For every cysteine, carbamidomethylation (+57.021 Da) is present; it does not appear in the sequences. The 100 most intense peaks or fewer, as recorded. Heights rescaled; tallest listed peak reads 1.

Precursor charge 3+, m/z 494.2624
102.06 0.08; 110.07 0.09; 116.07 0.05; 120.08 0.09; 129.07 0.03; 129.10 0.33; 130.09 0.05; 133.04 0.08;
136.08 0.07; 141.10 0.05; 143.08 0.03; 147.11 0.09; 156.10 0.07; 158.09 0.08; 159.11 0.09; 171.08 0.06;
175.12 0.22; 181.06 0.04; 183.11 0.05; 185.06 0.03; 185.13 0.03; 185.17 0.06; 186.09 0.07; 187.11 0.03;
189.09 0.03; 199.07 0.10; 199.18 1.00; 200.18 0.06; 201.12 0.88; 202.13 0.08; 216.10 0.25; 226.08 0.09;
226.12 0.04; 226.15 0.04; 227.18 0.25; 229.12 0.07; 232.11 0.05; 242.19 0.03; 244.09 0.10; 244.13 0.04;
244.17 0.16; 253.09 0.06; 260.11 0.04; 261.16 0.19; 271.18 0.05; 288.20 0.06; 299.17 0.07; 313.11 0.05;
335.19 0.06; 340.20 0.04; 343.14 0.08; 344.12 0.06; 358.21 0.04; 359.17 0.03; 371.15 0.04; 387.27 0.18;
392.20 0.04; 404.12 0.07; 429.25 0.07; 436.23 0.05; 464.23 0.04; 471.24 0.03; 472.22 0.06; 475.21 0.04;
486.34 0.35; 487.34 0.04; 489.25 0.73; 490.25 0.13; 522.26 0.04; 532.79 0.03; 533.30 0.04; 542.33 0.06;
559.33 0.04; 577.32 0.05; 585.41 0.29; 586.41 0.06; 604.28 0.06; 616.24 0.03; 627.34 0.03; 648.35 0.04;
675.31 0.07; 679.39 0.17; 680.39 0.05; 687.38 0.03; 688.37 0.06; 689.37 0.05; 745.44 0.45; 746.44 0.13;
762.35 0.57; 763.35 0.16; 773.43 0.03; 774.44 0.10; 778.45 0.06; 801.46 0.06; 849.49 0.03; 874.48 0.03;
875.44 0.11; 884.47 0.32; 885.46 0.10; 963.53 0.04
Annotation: 147.11 y1 +K, 244.17 y2 +P, 358.21 y3 +N, 542.33 y5 +IA, 679.39 y6 +H, 340.20 y6^2+, 778.45 y7 +V, 849.49 y8 +A, 963.53 y9 +N, 532.79 y10^2+ +T, 229.12 b2 +DI, 129.10 y1-18, 130.09 y1-17, 226.15 y2-18, 201.12 a2, 110.07 H immonium, 202.13 a2 isotope, 533.30 y10^2+ isotope, 680.39 y6 isotope
Proposed peptide: DISTTNAVHIANPK (prob. 99%)
PTMs: none
Share of listed intensity explained: 21%
Backbone bonds with an ion: 10 of 13
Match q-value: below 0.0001
Precursor neutral mass: 1479.765 Da

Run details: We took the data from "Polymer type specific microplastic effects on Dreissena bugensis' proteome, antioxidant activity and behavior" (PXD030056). The sample was prepared from Dreissena rostriformis bugensis. Experimental condition: material: digestive gland. Digest: trypsin. Spectra from Q Exactive HF-X.